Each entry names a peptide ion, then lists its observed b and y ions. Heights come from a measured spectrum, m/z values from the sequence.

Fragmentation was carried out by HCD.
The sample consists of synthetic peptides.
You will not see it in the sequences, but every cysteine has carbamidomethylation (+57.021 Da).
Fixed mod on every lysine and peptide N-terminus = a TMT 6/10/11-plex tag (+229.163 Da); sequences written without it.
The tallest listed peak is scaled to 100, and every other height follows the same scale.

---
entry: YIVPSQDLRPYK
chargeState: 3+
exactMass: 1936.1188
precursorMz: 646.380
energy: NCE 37
mass_to_charge: [318.700,376.276,393.234,396.750,453.292,506.318,510.806,539.339,605.386,636.392,651.374,666.877,716.411,772.954,781.432,789.471,905.577,917.529,1032.556,1145.640,1235.695,1332.747,1431.816]
relInt: [6,13,20,3,100,29,1,5,44,41,6,18,11,11,2,3,4,2,22,2,2,16,2]
assignment: ["y3++","y1","b1","y4++","y5++","b2","y6++","y2","b3","y3","b9++","y9++","y10++","y11++","b11++","b5","y5","b6","b7","b8","y8","y9","y10"]

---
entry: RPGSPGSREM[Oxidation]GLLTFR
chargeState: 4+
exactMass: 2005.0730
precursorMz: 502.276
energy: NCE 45
mass_to_charge: [175.119,193.639,212.121,242.166,270.676,314.192,322.187,342.200,353.716,362.719,380.206,385.214,386.271,391.230,423.235,434.746,453.233,490.928,512.796,536.319,540.346,562.305,569.805,577.317,613.322,641.832,649.403,679.346,706.425,735.888,781.452,853.460,868.484]
relInt: [100,19,2,1,9,17,30,24,2,2,2,5,15,24,54,21,4,2,3,50,2,2,5,3,2,4,11,2,35,3,4,2,4]
assignment: ["y1","b1++","y3++","b2++","b3++","b4++","y2","b8+++","y6++","b5++","y9+++","b9+++","b1","b6++","y3","b7++","b11+++","b12+++","b8++","y4","b3","b14+++","y9++","b9++","y10++","y11++","y5","b11++","y6","b12++","b6","y7","b7"]

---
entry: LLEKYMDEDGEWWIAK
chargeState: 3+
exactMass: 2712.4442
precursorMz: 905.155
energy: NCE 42
mass_to_charge: [343.254,376.276,447.313,456.338,471.823,553.355,560.397,585.381,618.875,676.388,740.910,746.476,798.423,826.934,891.455,932.556,942.639,984.495,1105.702,1118.620,1351.770]
relInt: [46,71,100,19,16,10,50,24,9,44,5,23,33,17,33,8,5,3,2,5,4]
assignment: ["b1","y1","y2","b2","b4++","b5++","y3","b3","b6++","b7++","b8++","y4","b9++","b10++","b11++","y5","b4","b12++","b5","y7","b7"]

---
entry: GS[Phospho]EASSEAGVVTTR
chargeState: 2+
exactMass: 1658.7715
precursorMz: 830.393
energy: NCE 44
mass_to_charge: [175.119,276.167,287.192,377.214,454.190,476.283,575.351,583.233,632.373,654.270,703.410,832.452,919.484,1006.516,1077.553,1085.435,1206.596]
relInt: [100,28,55,20,5,14,5,7,12,11,41,7,9,17,17,7,5]
assignment: ["y1","y2","b1","y3","b2","y4","y5","b3","y6","b4","y7","y8","y9","y10","y11","b9","y12"]

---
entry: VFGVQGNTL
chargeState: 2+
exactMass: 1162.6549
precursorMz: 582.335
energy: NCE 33
mass_to_charge: [132.102,233.150,329.239,476.307,533.328,632.397,760.456,817.477,931.520]
relInt: [8,26,18,15,50,100,70,43,41]
assignment: ["y1","y2","b1","b2","b3","b4","b5","b6","b7"]

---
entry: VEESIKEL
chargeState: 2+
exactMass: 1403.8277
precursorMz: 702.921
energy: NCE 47
mass_to_charge: [329.239,458.281,572.853,587.324,618.402,674.356,731.486,787.440,818.518,947.561,1076.604]
relInt: [75,77,5,87,40,100,10,20,11,6,7]
assignment: ["b1","b2","b6++","b3","y3","b4","y4","b5","y5","y6","y7"]